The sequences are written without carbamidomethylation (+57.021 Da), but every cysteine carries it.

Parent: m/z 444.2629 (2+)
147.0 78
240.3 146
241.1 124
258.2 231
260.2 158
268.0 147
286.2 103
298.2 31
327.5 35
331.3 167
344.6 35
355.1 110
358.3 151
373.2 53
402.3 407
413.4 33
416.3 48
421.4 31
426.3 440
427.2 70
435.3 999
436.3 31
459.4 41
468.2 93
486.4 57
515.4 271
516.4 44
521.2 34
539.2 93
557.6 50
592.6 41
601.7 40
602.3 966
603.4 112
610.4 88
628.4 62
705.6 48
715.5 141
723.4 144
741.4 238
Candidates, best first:
1. QEEKLLK (0.55)
Measured neutral mass: 886.511 Da
Assigned peaks: 147.0: y1 | 240.3: b2-H2O | 258.2: b2 | 260.2: y2 | 373.2: y3 | 435.3: parent-H2O++ | 515.4: b4 | 516.4: b4 isotope | 610.4: b5-H2O | 628.4: b5 | 723.4: b6-H2O | 741.4: b6

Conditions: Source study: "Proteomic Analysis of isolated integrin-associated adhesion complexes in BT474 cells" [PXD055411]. The sample derives from Homo sapiens. The sample: strain: BT474; material: isolated integrin-associated adhesion complexes. The instrument in this experiment was LTQ FT. Fragments were measured at unit resolution, so match them within 0.5 m/z.